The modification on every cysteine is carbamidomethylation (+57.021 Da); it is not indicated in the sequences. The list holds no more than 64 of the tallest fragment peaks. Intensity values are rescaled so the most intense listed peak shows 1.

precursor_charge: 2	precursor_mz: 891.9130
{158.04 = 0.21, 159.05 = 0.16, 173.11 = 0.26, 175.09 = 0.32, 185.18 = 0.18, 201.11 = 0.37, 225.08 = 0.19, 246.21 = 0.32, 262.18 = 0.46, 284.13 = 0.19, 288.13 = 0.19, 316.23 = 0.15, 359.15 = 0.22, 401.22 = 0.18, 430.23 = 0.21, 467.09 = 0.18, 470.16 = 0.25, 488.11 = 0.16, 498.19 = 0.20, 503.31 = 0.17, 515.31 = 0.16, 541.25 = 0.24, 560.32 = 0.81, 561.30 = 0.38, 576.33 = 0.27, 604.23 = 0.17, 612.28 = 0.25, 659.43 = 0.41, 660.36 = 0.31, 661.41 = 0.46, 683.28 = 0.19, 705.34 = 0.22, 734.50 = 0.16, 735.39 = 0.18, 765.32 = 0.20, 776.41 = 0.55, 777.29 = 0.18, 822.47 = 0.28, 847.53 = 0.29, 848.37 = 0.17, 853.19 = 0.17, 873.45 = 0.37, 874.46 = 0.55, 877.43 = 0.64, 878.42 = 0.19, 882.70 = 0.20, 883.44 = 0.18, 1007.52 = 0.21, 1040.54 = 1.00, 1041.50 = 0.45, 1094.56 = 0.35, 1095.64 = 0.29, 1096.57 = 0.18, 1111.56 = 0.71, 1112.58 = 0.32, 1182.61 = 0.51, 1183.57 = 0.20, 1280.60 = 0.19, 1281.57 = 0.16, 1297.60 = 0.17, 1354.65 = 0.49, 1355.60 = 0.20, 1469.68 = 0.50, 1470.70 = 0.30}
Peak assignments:
| m/z | ion |
|---|---|
| 175.09 | y1 |
| 262.18 | y2 |
| 576.33 | y5 |
| 705.34 | y6 |
| 776.41 | y7 |
| 877.43 | y8 |
| 1040.54 | y9 |
| 1111.56 | y10 |
| 1182.61 | y11 |
| 1297.60 | y12 |
| 1354.65 | y13 |
| 1469.68 | y14 |
| 735.39 | y14 2+ |
| 201.11 | b2 |
| 1007.52 | b10 |
| 359.15 | y3-H2O |
| 430.23 | y8-H2O 2+ |
| 1094.56 | y10-NH3 |
| 1280.60 | y12-NH3 |
| 173.11 | a2 |
| 401.22 | a4 |
| 777.29 | y7 isotope |
| 878.42 | y8 isotope |
| 1041.50 | y9 isotope |
| 1095.64 | y10-NH3 isotope |
| 1112.58 | y10 isotope |
| 1183.57 | y11 isotope |
| 1281.57 | y12-NH3 isotope |
| 1355.60 | y13 isotope |
| 1470.70 | y14 isotope |
Proposed peptide: LSIDGDAAYTAEAQDSR
Probability correct: 99%
Other possibilities: nothing close
Calculated mass: 1781.8068 Da
Mass error: +2.6 ppm
Explained intensity: 54%
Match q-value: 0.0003
Protein match: Prokaryotic-type class I peptide chain release factors domain-containing protein (Tb10.70.7440, Q38CG3)
Organism: Trypanosoma brucei
Residues whose order the peaks leave open: L1-S2, A13-D15

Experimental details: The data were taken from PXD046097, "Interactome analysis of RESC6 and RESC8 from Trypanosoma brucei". The sample was prepared from Trypanosoma brucei. The sample: strain: procyclic form 29-13; material: mitochondrial extract; extract: streptavidin pulldown of biotinylated proteins; genotype: RESC6-TurboID, RESC14 RNAi. The proteins were cleaved with trypsin. Run on Orbitrap Fusion Lumos, fragmented with HCD. Fragment m/z values are accurate only to about 0.5.